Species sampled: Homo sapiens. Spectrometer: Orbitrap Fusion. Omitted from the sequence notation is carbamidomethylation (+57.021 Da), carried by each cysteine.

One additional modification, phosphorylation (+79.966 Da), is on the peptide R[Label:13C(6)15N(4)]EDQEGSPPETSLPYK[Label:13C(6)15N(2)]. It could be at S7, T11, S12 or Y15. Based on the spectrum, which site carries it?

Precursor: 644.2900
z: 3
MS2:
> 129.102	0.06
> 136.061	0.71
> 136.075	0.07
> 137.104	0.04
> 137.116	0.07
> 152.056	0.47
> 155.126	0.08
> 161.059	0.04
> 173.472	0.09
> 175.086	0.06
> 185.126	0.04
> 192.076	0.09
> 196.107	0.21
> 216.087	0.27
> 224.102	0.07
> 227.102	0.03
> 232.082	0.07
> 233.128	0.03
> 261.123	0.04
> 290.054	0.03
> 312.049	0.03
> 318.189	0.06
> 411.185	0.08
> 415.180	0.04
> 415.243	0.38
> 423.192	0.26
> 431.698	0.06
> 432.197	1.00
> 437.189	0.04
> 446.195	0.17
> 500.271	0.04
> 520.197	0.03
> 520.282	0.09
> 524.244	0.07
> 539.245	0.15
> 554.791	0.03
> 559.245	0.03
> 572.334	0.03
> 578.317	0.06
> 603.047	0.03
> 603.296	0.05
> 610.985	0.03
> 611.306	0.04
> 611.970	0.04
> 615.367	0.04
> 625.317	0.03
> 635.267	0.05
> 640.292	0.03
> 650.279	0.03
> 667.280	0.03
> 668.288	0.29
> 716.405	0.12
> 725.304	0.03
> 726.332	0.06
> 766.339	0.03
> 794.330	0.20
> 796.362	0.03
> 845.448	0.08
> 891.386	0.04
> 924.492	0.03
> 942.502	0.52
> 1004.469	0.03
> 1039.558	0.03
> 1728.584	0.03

The ion evidence from y9++ at 520.282, y6 at 716.405 and y8 at 942.502 matches a modified S7 and not a modification on T11. A fit to y9++ at 520.282, y6 at 716.405 and y8 at 942.502 is obtained with S7 and not with S12. Looking at y3 at 415.243, y6 at 716.405 and y8 at 942.502, the match is with S7, not with Y15. The modification is located at S7, i.e. R[Label:13C(6)15N(4)]EDQEGS[Phospho]PPETSLPYK[Label:13C(6)15N(2)].

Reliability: 99%
Interpreted peaks:
| m/z | ion |
|---|---|
| 136.075 | immonium Y |
| 137.116 | y1-H2O |
| 155.126 | y1 |
| 261.123 | b4-H2O++ |
| 318.189 | y2 |
| 411.185 | b3 |
| 415.180 | int. PETS |
| 415.243 | y3 |
| 446.195 | b8-H3PO4++ |
| 520.282 | y9++ |
| 539.245 | b4 |
| 554.791 | y10-H3PO4++ |
| 559.245 | b10-H3PO4++ |
| 625.317 | int. PPETSL |
| 640.292 | a5 |
| 650.279 | b5-H2O |
| 668.288 | b5 |
| 716.405 | y6 |
| 725.304 | b6 |
| 794.330 | b7-H3PO4 |
| 845.448 | y7 |
| 891.386 | b8-H3PO4 |
| 924.492 | y8-H2O |
| 942.502 | y8 |
| 1039.558 | y9 |